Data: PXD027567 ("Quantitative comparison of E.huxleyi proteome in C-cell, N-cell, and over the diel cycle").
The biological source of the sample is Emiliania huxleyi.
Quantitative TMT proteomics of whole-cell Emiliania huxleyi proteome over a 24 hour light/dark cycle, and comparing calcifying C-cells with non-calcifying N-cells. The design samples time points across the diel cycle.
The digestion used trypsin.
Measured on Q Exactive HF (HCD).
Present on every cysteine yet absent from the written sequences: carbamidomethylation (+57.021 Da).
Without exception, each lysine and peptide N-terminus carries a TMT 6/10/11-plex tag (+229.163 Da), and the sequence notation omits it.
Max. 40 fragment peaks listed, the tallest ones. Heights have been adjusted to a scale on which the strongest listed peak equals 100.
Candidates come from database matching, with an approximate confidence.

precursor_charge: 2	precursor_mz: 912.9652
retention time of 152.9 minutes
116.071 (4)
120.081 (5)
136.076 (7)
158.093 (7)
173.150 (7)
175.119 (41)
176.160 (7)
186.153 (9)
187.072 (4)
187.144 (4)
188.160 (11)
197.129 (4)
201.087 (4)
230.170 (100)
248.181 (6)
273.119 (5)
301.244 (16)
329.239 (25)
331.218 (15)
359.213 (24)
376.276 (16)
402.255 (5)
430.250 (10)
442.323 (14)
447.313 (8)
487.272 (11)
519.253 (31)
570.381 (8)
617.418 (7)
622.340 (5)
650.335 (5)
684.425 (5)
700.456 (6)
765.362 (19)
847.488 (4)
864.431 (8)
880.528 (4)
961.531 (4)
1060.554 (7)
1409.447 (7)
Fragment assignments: 175.119 -> y1; 519.253 -> y5; 359.213 -> b1; 430.250 -> b2; 487.272 -> b3; 650.335 -> b4; 765.362 -> b5; 864.431 -> b6; 158.093 -> y1-NH3; 273.119 -> y2-NH3; 331.218 -> a1; 402.255 -> a2; 622.340 -> a4; 136.076 -> Imm-Y; 230.170 -> cleaved tag
Proposed peptides:
#1 EAGYDVLTLDASADR - secure
Modifications: only the fixed ones
Precursor error: +3.0 ppm
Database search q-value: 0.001